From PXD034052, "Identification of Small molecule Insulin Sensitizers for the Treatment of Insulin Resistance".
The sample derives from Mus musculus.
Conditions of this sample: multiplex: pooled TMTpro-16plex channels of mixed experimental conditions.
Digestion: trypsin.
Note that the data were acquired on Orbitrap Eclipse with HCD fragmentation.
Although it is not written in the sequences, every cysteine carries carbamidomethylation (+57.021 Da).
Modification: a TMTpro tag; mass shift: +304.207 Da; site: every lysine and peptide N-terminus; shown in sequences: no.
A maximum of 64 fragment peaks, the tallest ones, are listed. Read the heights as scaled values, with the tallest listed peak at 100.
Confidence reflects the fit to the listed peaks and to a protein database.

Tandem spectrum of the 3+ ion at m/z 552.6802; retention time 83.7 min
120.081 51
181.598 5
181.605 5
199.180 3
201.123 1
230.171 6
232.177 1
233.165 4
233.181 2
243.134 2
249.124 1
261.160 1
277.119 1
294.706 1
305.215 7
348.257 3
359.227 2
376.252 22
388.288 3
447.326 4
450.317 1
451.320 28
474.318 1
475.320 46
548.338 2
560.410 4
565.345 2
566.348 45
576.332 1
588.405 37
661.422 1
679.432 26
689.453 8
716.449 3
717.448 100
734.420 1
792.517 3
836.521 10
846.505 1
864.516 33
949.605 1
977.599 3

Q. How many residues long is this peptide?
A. Its length is 9 residues.

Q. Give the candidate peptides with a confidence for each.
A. AVIEFLLDK (confidence 99%)

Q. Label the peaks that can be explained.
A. b(4) = 717.448, imm F = 120.081, b(2) = 475.320, y(2) = 566.348, b(3) = 588.405, b(5) = 864.516, y(1) = 451.320, y(3) = 679.432, b(1) = 376.252, a(5) = 836.521, a(4) = 689.453, whole tag = 305.215, a(2) = 447.326, a(3) = 560.410, internal FL-28 = 233.165, a(1) = 348.257, y(4) = 792.517, b(6) = 977.599, internal IE = 243.134, y(2)-18 = 548.338, internal EF-28 = 249.124, internal FL = 261.160, b(5)-18 = 846.505, y(3)-18 = 661.422, a(6) = 949.605, internal EF = 277.119

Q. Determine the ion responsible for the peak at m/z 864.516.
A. m/z 864.516 is due to b(5), that is, the first 5 residues (AVIEF), charge 1+.

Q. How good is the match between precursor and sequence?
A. By calculation the m/z is 552.6791, which means an error of +2.0 ppm.